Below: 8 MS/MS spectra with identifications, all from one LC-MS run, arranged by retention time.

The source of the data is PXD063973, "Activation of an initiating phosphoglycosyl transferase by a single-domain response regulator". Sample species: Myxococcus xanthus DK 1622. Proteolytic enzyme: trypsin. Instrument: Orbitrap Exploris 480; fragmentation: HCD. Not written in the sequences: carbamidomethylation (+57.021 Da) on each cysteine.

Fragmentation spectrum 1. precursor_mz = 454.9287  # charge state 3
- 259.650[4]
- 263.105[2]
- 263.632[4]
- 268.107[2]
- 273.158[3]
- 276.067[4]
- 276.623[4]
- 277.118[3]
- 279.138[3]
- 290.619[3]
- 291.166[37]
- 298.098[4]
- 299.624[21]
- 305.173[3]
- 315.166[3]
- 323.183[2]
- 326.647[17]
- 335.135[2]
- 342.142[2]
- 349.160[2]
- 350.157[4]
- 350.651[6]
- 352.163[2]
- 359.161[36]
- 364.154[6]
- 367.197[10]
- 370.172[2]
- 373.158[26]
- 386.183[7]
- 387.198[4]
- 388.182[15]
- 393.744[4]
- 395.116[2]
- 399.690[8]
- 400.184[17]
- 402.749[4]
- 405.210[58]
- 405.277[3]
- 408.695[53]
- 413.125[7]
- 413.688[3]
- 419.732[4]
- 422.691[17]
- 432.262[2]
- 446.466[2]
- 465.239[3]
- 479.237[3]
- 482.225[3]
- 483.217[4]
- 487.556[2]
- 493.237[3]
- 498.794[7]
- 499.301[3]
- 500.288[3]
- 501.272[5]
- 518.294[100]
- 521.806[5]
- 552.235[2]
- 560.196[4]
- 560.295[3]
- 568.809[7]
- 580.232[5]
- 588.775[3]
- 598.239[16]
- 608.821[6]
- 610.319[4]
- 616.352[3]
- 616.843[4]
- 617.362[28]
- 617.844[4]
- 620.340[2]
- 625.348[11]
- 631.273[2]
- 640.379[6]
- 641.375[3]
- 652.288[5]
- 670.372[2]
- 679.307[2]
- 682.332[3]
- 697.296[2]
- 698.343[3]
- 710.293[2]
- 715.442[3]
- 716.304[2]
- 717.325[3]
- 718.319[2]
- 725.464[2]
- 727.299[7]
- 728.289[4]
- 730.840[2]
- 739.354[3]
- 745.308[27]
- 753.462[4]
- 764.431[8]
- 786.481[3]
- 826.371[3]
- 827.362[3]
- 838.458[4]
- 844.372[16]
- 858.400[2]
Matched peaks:
m/z 367.197: y3 +YGK
m/z 482.225: y4 +D
m/z 610.319: y5 +K
m/z 568.809: y9^2
m/z 625.348: y10^2 +I
m/z 640.379: b5
m/z 753.462: b6 +I
m/z 498.794: b8^2 +KD
m/z 560.295: y9-NH3^2
m/z 725.464: a6
First choice: IIREQIKDYGK
Probability correct: 0.90
Explained intensity: 7%; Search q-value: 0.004
Looks chimeric with: GKHCDFVINSGK, 3+, precursor 454.56. Ions: y3 291.166, b3 323.183, y4 405.210, b4 483.217, y5 518.294, b5 598.239, y6 617.362, b6 745.308, y7 764.431, b7 844.372

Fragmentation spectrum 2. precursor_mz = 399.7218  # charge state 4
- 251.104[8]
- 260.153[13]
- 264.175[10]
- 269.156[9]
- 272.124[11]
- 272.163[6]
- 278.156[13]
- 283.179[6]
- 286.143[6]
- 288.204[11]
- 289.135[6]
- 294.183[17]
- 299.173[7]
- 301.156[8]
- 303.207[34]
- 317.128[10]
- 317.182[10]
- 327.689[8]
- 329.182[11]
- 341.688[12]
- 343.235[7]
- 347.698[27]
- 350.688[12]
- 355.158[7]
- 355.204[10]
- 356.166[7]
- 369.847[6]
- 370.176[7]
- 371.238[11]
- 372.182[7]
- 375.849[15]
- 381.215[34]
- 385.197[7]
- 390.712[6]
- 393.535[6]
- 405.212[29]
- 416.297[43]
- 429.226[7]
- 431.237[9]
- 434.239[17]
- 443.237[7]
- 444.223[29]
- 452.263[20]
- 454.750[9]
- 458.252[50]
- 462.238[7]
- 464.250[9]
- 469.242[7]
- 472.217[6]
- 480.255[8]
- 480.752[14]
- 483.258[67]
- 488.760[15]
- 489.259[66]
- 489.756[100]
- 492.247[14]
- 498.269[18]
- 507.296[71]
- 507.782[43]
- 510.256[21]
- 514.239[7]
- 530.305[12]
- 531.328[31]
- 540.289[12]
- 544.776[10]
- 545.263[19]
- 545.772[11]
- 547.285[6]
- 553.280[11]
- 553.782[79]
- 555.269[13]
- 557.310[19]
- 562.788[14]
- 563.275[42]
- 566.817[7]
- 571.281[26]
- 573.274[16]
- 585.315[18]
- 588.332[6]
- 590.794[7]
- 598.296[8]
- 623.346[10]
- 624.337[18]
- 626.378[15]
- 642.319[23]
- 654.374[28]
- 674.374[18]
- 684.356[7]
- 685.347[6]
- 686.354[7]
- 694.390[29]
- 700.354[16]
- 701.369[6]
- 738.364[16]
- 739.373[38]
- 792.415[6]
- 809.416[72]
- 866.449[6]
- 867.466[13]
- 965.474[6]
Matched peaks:
m/z 303.207: y3 +VGK
m/z 674.374: y6 +EEL
m/z 452.263: y8^2 +TK
m/z 566.817: y10^2 +TQ
m/z 317.182: b3 +SKT
m/z 464.250: b4 +F
m/z 590.794: b10^2
m/z 329.182: y6-NH3^2
m/z 507.782: y9-NH3^2
m/z 299.173: b3-H2O
m/z 547.285: b5-H2O
First choice: SKTFTQTKEELVGK
Probability correct: 0.90
Explained intensity: 10%; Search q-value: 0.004
Looks chimeric with: AEQKDLESFK, 3+, precursor 398.87. Ions: y2 294.183, y3 381.215, y4 510.256, y5 623.346, y6 738.364

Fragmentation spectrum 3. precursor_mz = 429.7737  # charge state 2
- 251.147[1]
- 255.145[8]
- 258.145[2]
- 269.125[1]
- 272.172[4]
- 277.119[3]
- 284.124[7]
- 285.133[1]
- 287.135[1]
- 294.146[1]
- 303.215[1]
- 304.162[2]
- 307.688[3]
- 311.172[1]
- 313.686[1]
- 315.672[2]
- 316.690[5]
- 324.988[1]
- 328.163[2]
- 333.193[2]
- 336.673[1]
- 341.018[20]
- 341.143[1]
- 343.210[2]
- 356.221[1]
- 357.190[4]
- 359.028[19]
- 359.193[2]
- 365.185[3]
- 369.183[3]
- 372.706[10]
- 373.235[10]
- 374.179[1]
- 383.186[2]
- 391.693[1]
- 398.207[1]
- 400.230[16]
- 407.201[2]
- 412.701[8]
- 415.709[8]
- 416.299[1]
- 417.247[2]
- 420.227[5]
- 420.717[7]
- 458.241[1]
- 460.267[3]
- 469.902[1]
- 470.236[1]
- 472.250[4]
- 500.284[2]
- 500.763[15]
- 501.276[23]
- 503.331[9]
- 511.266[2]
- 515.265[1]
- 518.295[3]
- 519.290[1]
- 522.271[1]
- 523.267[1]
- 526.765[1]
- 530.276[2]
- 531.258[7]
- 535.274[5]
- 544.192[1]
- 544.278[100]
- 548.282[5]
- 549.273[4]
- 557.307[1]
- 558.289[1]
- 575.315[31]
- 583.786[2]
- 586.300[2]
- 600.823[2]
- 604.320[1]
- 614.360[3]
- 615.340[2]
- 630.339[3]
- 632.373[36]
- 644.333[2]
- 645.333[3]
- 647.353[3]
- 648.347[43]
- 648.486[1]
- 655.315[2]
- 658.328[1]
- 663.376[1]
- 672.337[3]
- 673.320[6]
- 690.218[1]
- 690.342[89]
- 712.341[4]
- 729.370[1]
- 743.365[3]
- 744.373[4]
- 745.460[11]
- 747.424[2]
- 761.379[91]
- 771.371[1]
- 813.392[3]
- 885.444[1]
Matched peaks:
m/z 303.215: y2 +KR
m/z 416.299: y3 +L
m/z 503.331: y4 +S
m/z 632.373: y5 +E
m/z 316.690: y5^2
m/z 745.460: y6 +L
m/z 373.235: y6^2
m/z 356.221: b3 +LLE
m/z 614.360: y5-H2O
m/z 307.688: y5-H2O^2
First choice: LLESLKR
Probability correct: 0.90
Explained intensity: 11%; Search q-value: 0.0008

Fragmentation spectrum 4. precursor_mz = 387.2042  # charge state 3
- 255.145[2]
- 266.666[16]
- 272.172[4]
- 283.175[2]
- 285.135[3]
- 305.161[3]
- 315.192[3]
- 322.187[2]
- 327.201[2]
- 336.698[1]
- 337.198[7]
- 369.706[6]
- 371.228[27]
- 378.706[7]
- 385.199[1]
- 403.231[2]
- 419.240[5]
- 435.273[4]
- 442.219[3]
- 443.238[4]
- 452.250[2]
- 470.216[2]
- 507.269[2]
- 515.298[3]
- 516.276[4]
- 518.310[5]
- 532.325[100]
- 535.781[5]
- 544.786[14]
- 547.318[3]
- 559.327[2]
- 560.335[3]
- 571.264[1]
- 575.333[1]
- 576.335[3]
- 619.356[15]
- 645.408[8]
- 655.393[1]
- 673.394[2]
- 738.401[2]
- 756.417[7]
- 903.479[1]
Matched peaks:
m/z 272.172: y2 +PR
m/z 419.240: y3 +F
m/z 518.310: y4 +V
m/z 619.356: y5 +T
m/z 756.417: y6 +H
m/z 903.479: y7 +F
m/z 452.250: y7^2
m/z 516.276: y9^2 +GA
m/z 544.786: y10^2 +G
m/z 255.145: y2-NH3
m/z 738.401: y6-H2O
m/z 369.706: y6-H2O^2
m/z 443.238: y7-H2O^2
m/z 507.269: y9-H2O^2
m/z 535.781: y10-H2O^2
First choice: AGGAFHTVFPR
Probability correct: 0.99
Explained intensity: 27%; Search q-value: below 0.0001

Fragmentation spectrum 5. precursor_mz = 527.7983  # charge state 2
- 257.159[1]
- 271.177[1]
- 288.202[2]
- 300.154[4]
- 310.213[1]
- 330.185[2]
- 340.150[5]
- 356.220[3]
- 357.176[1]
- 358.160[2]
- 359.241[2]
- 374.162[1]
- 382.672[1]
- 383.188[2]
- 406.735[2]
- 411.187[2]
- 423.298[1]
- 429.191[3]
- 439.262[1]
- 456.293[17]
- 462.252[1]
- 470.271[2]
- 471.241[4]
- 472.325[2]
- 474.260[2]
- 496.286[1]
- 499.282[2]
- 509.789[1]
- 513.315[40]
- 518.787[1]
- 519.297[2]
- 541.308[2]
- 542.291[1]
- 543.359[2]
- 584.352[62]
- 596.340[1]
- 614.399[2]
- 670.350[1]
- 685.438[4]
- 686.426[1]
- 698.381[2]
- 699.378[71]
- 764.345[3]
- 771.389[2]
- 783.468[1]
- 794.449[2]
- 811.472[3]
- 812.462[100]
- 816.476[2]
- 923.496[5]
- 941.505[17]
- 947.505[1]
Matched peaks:
m/z 288.202: y2 +LR
m/z 359.241: y3 +A
m/z 456.293: y4 +P
m/z 513.315: y5 +G
m/z 257.159: y5^2
m/z 584.352: y6 +A
m/z 699.378: y7 +D
m/z 812.462: y8 +L
m/z 406.735: y8^2
m/z 941.505: y9 +E
m/z 356.220: b3 +LEL
m/z 471.241: b4 +D
m/z 271.177: y2-NH3
m/z 439.262: y4-NH3
m/z 496.286: y5-NH3
m/z 794.449: y8-H2O
m/z 923.496: y9-H2O
m/z 462.252: y9-H2O^2
m/z 300.154: int. LDA
m/z 340.150: int. ELD-H2O
m/z 357.176: int. LDAG
m/z 358.160: int. ELD
First choice: LELDAGPALR
Probability correct: 0.99
Explained intensity: 87%; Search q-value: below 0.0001

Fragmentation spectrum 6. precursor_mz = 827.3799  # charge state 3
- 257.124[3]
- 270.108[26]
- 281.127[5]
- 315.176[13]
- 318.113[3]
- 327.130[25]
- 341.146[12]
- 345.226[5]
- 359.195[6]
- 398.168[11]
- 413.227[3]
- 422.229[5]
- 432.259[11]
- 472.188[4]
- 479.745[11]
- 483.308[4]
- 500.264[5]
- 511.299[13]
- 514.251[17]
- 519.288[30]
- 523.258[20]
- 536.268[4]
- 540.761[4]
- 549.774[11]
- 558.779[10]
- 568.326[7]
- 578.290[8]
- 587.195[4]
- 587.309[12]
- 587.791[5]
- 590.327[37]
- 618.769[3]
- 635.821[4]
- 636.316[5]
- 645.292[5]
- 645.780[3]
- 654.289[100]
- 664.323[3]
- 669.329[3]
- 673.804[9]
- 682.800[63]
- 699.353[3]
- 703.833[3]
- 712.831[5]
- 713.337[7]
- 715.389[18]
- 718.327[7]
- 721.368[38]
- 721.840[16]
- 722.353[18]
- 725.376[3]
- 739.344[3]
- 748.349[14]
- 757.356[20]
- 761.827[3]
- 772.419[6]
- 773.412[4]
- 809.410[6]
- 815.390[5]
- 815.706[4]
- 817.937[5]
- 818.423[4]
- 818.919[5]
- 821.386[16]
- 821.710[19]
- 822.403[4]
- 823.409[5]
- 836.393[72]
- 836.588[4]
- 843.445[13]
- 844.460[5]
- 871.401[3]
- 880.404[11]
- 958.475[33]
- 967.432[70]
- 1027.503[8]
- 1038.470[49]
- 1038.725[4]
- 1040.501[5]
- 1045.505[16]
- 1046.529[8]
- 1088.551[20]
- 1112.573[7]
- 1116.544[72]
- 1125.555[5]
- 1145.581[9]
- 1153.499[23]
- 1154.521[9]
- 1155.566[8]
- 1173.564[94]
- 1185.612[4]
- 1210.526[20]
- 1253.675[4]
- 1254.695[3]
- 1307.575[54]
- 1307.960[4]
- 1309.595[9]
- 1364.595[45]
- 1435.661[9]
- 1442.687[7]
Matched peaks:
m/z 345.226: y3 +VAR
m/z 432.259: y4 +S
m/z 519.288: y5 +S
m/z 590.327: y6 +A
m/z 721.368: y7 +M
m/z 836.393: y8 +D
m/z 967.432: y9 +M
m/z 1038.470: y10 +A
m/z 1153.499: y11 +D
m/z 1210.526: y12 +G
m/z 1307.575: y13 +P
m/z 654.289: y13^2
m/z 1364.595: y14 +G
m/z 682.800: y14^2
m/z 718.327: y15^2 +A
m/z 761.827: y16^2 +S
m/z 315.176: b3 +TGR
m/z 511.299: b5 +PV
m/z 568.326: b6 +G
m/z 715.389: b7 +F
m/z 772.419: b8 +G
m/z 843.445: b9 +A
m/z 422.229: b9^2
m/z 958.475: b10 +D
m/z 479.745: b10^2
m/z 1045.505: b11 +S
m/z 523.258: b11^2
m/z 1116.544: b12 +A
m/z 558.779: b12^2
m/z 1173.564: b13 +G
m/z 635.821: b14^2 +P
m/z 664.323: b15^2 +G
m/z 721.840: b16^2 +D
m/z 757.356: b17^2 +A
m/z 645.292: y13-H2O^2
m/z 645.780: y13-NH3^2
m/z 673.804: y14-H2O^2
m/z 413.227: b9-H2O^2
m/z 1027.503: b11-H2O
m/z 514.251: b11-H2O^2
m/z 549.774: b12-H2O^2
m/z 1155.566: b13-H2O
m/z 712.831: b16-H2O^2
m/z 748.349: b17-H2O^2
m/z 483.308: a5
m/z 1088.551: a12
m/z 821.386: precursor-H2O^3
m/z 821.710: precursor-NH3^3
m/z 270.108: int. PGD
m/z 318.113: int. DAM
m/z 327.130: int. GPGD
m/z 341.146: int. PGDA
m/z 472.188: int. PGDAM
m/z 713.337: b16-H2O^2 13C
First choice: TGRPVGFGADSAGPGDAMDMASSVAR
Probability correct: 0.99
Explained intensity: 83%; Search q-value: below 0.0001

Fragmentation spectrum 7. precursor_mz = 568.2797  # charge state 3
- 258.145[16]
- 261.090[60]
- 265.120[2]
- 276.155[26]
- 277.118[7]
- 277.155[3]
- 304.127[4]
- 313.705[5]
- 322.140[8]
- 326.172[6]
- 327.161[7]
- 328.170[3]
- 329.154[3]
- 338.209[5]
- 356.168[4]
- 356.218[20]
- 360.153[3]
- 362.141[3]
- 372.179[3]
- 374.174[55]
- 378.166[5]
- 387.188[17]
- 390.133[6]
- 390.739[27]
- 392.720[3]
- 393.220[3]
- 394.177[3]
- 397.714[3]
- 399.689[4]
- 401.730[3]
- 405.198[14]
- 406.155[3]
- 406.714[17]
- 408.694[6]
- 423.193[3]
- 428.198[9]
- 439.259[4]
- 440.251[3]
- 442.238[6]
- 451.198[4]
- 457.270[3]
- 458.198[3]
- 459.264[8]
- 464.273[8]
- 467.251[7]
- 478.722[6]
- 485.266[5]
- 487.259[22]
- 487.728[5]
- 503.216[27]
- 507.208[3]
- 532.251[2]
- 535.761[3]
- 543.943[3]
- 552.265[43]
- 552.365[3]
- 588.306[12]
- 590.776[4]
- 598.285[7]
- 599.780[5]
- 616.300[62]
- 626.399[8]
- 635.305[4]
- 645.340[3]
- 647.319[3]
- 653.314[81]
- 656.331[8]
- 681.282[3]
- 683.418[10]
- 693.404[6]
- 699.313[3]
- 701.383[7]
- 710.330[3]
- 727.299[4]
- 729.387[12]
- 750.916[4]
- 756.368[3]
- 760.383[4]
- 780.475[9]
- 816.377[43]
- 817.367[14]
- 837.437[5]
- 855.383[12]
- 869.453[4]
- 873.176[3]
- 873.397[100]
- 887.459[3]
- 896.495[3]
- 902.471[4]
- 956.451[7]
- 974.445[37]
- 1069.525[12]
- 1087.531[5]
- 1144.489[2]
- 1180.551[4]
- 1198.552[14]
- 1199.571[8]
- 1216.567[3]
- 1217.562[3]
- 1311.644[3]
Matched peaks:
m/z 276.155: y2 +EK
m/z 405.198: y3 +E
m/z 552.265: y4 +F
m/z 653.314: y5 +T
m/z 327.161: y5^2
m/z 816.377: y6 +Y
m/z 408.694: y6^2
m/z 873.397: y7 +G
m/z 974.445: y8 +T
m/z 487.728: y8^2
m/z 1087.531: y9 +L
m/z 1216.567: y10 +E
m/z 261.090: b2 +ME
m/z 374.174: b3 +I
m/z 487.259: b4 +I
m/z 616.300: b5 +E
m/z 729.387: b6 +L
m/z 887.459: b8 +TG
m/z 258.145: y2-H2O
m/z 387.188: y3-H2O
m/z 635.305: y5-H2O
m/z 399.689: y6-H2O^2
m/z 855.383: y7-H2O
m/z 428.198: y7-H2O^2
m/z 478.722: y8-H2O^2
m/z 1069.525: y9-H2O
m/z 535.761: y9-NH3^2
m/z 1198.552: y10-H2O
m/z 599.780: y10-H2O^2
m/z 1311.644: y11-H2O
m/z 656.331: y11-H2O^2
m/z 356.168: b3-H2O
m/z 598.285: b5-H2O
m/z 459.264: a4
m/z 588.306: a5
m/z 265.120: int. YT
m/z 277.118: int. FE
m/z 304.127: int. TGY-H2O
m/z 322.140: int. TGY
m/z 338.209: int. EII-H2O
m/z 356.218: int. EII
m/z 360.153: int. TFE-H2O
m/z 378.166: int. TFE
m/z 507.208: int. TFEE
m/z 1217.562: y10 13C
First choice: MEIIELTGYTFEEK
Probability correct: 0.99
Explained intensity: 73%; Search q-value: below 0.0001

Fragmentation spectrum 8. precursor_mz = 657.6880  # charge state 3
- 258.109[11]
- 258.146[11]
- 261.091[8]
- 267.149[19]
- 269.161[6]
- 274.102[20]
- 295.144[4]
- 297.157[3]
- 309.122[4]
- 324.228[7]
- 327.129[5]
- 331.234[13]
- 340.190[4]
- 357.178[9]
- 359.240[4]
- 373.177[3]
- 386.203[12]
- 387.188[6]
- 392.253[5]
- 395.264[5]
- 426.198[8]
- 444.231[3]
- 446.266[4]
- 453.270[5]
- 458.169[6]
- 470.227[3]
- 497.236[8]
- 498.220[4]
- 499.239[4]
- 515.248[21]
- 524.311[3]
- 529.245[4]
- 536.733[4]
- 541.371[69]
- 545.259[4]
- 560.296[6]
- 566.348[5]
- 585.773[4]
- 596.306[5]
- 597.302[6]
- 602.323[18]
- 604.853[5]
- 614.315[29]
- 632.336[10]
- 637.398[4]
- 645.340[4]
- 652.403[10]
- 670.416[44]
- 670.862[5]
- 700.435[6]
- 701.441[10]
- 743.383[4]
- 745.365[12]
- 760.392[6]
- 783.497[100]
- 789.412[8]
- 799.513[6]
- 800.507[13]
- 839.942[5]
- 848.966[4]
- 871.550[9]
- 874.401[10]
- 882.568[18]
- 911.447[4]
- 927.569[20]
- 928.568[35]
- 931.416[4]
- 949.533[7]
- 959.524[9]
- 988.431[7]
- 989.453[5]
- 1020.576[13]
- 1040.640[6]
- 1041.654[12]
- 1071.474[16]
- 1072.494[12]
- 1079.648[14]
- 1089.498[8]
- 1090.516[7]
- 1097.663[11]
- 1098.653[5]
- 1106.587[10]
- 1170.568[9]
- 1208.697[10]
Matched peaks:
m/z 331.234: y3 +IAK
m/z 541.371: y5 +PI
m/z 670.416: y6 +E
m/z 783.497: y7 +L
m/z 392.253: y7^2
m/z 882.568: y8 +V
m/z 1040.640: y10 +GT
m/z 1097.663: y11 +G
m/z 258.146: b3 +SGI
m/z 386.203: b4 +Q
m/z 515.248: b5 +E
m/z 614.315: b6 +V
m/z 745.365: b7 +M
m/z 874.401: b8 +E
m/z 931.416: b9 +G
m/z 988.431: b10 +G
m/z 1089.498: b11 +T
m/z 652.403: y6-H2O
m/z 1079.648: y11-H2O
m/z 1208.697: y12-H2O
m/z 604.853: y12-H2O^2
m/z 670.862: y13-NH3^2
m/z 497.236: b5-H2O
m/z 498.220: b5-NH3
m/z 596.306: b6-H2O
m/z 1071.474: b11-H2O
m/z 258.109: int. QE
m/z 261.091: int. ME
m/z 324.228: int. PII
m/z 340.190: int. LEP
m/z 357.178: int. QEV
m/z 395.264: int. PIIA
m/z 453.270: int. LEPI
First choice: SGIQEVMEGGTVLEPIIAK
Probability correct: 0.99
Explained intensity: 56%; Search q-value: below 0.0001